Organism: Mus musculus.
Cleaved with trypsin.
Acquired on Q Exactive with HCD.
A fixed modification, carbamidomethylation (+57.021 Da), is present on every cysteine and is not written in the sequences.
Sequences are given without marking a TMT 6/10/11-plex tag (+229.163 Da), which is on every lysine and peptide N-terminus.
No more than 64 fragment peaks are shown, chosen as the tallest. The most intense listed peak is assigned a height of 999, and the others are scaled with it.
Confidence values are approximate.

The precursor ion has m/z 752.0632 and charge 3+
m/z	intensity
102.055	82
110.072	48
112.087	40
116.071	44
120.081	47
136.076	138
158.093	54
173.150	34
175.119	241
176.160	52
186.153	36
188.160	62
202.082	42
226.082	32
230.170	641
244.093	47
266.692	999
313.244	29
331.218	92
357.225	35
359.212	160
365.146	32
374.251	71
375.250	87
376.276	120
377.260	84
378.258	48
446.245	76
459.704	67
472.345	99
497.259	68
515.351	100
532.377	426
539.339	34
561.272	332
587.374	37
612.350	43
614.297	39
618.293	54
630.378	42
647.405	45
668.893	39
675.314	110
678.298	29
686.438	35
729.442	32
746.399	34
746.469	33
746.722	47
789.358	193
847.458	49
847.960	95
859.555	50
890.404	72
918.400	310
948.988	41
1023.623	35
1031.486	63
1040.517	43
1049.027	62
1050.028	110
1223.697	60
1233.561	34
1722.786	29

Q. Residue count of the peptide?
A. Residue count: 16.

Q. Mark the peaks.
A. 175.119 is y1 +R | 532.377 is y2 +K | 266.692 is y2(2+) | 647.405 is y3 +D | 746.469 is y4 +V | 859.555 is y5 +L | 1223.697 is y8 +SNY | 612.350 is y8(2+) | 668.893 is y9(2+) +I | 847.458 is y13(2+) | 359.212 is b1 +E | 446.245 is b2 +S | 561.272 is b3 +D | 618.293 is b4 +G | 675.314 is b5 +G | 789.358 is b6 +N | 918.400 is b7 +E | 1031.486 is b8 +I | 158.093 is y1-17 | 515.351 is y2-17 | 630.378 is y3-17 | 729.442 is y4-17 | 331.218 is a1 | 890.404 is a7 | 202.082 is internal SN | 226.082 is internal NE-18 | 244.093 is internal NE | 365.146 is internal SNY | 102.055 is immonium E | 112.087 is immonium R-17 | 136.076 is immonium Y | 230.170 is cleaved tag | 847.960 is y13(2+)+i

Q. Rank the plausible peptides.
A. ESDGGNEISNYLVDKR
Confidence in the match: high, 99%

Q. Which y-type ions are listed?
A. y1, y2, y3, y4, y5, y8, y9 and y13.

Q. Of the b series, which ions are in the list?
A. b1, b2, b3, b4, b5, b6, b7 and b8.

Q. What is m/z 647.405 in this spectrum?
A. At m/z 647.405 the ion is y3, which denotes the last 3 residues (DKR), charge 1+.